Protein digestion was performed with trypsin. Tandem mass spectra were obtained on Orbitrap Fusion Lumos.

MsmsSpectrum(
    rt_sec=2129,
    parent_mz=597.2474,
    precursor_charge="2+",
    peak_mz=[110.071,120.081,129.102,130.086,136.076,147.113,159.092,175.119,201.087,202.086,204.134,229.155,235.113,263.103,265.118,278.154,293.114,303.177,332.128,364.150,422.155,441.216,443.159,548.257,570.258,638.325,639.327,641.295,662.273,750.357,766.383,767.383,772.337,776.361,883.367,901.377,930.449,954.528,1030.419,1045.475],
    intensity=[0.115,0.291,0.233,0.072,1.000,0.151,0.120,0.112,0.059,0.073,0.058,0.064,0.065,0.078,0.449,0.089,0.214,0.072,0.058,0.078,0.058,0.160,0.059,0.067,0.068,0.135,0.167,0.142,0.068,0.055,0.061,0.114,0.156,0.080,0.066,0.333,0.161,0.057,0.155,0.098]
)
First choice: YEEMAEFM(ox)K
Confidence: confident, 99%
Mods: oxidation on M8
Formula: C52H76N10O18S2
Theoretical neutral mass: 1192.4780 Da
Matched intensity: 64%
Bonds covered: 7 of 8
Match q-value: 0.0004
Stretches of unproven order: F7-M8
Interpreted peaks:
147.11  y1
441.22  y3
570.26  y4
641.30  y5
772.34  y6
901.38  y7
1030.42  y8
293.11  b2
422.16  b3
129.10  y1-H2O
130.09  y1-NH3
883.37  y7-H2O
265.12  a2
201.09  int(AE)
332.13  int(EMA)
120.08  immonium F
136.08  immonium Y